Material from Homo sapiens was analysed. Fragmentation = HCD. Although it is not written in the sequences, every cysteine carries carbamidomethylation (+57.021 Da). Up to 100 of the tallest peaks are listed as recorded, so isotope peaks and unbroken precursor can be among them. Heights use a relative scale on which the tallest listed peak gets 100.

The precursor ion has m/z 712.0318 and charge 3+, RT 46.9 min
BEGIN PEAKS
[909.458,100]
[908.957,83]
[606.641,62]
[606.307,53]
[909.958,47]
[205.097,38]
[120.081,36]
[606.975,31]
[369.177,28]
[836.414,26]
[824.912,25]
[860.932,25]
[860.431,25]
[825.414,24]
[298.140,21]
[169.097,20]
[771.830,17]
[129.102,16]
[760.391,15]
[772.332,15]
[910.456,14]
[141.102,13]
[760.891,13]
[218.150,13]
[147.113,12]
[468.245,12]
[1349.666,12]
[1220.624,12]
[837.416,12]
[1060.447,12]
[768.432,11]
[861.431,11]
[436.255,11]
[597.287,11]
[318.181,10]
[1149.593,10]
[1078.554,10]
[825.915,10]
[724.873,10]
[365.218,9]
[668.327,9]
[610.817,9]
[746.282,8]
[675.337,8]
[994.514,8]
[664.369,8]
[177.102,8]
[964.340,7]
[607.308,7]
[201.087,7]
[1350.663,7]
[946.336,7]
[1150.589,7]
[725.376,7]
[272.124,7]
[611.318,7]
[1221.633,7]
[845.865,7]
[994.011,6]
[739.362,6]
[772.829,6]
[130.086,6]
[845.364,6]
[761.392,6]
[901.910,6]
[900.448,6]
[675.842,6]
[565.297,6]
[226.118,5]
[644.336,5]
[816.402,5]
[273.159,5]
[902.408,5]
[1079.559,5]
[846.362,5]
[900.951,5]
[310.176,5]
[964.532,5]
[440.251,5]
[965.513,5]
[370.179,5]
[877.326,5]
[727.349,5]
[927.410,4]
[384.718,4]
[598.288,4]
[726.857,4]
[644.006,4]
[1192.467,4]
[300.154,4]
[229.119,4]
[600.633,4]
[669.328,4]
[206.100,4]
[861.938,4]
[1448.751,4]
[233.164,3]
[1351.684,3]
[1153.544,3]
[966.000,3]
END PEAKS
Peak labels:
- imm(F), 120.081
- y1-H2O, 129.102
- y1-NH3, 130.086
- int PA-CO, 141.102
- y1, 147.113
- int PA, 169.097
- a2, 177.102
- int AE, 201.087
- b2, 205.097
- b2 M+1, 206.100
- y2, 218.150
- int VE, 229.119
- int AEA, 272.124
- int PAE, 298.140
- int EAV, 300.154
- b3, 318.181
- y3, 365.218
- int PAEA, 369.177
- int PAEA M+1, 370.179
- y4, 436.255
- int PAEAV, 468.245
- y5, 565.297
- int PAEAVE, 597.287
- int PAEAVE M+1, 598.288
- y18 3+, 606.307
- y18 3+ M+1, 606.641
- y18 3+ M+2, 606.975
- y18 3+ M+3, 607.308
- y12 2+, 610.817
- y12 2+ M+1, 611.318
- y19 3+, 644.006
- y19 3+ M+1, 644.336
- y6, 664.369
- y13 2+, 675.337
- y13 2+ M+1, 675.842
- y14 2+, 724.873
- y14 2+ M+1, 725.376
- b15-H2O 2+, 726.857
- b15-NH3 2+, 727.349
- y15 2+, 760.391
- y15 2+ M+1, 760.891
- y15 2+ M+2, 761.392
- y16-NH3 2+, 816.402
- y16 2+, 824.912
- y16 2+ M+1, 825.414
- y16 2+ M+2, 825.915
- y8, 836.414
- y8 M+1, 837.416
- y17 2+, 860.431
- y17 2+ M+1, 860.932
- y17 2+ M+2, 861.431
- y17 2+ M+3, 861.938
- y18-NH3 2+, 900.448
- y18-NH3 2+ M+1, 900.951
- y18 2+, 908.957
- y18 2+ M+1, 909.458
- y18 2+ M+2, 909.958
- y18 2+ M+3, 910.456
- y20 2+, 994.011
- y20 2+ M+1, 994.514
- y10, 1078.554
- y10 M+1, 1079.559
- y11, 1149.593
- y11 M+1, 1150.589
- b12-NH3, 1153.544
- y12, 1220.624
- y12 M+1, 1221.633
- y13, 1349.666
- y13 M+1, 1350.663
Proposed peptide: FGLPAEAVEAANKGDVEAFAK 99%
Modified residues: none | Calculated mass: 2133.0742 Da | Intensity explained: 85% | Protein match: Proteasomal ubiquitin receptor ADRM1 (ADRM1, Q16186) | Residues: 359-379 | Taxon: Homo sapiens | Neutral mass: 2133.074 Da | Order taken from the database: N12-K13, G14-D15